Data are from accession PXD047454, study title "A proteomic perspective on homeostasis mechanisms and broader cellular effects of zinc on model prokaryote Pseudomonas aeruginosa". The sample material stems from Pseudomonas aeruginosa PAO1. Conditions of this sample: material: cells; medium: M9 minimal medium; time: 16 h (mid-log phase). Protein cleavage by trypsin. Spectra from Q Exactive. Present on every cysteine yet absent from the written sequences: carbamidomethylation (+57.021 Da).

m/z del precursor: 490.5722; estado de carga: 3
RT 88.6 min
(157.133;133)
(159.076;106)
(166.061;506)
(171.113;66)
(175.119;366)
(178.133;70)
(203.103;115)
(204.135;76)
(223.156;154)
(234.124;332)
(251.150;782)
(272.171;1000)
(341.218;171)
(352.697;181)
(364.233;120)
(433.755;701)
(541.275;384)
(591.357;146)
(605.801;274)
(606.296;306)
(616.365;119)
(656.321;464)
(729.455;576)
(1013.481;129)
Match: SATETFEFREPR
Reliability: very strong, 99%
Modifications: none | Chemical formula: C64H96N18O22 | Calculated mass: 1468.6947 Da | Mass error: +0.1 ppm | Explained intensity: 38% | Bonds covered: 6 of 11 | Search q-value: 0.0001 | Taxon: Pseudomonas aeruginosa | Order not shown by the fragments: S1-A2, T5-E7, F8-E10
Identified fragments: y2 = 272.171; y10(2+) = 656.321; y8(2+) = 541.275; y1 = 175.119; y9(2+) = 605.801; y5(2+) = 352.697; b2 = 159.076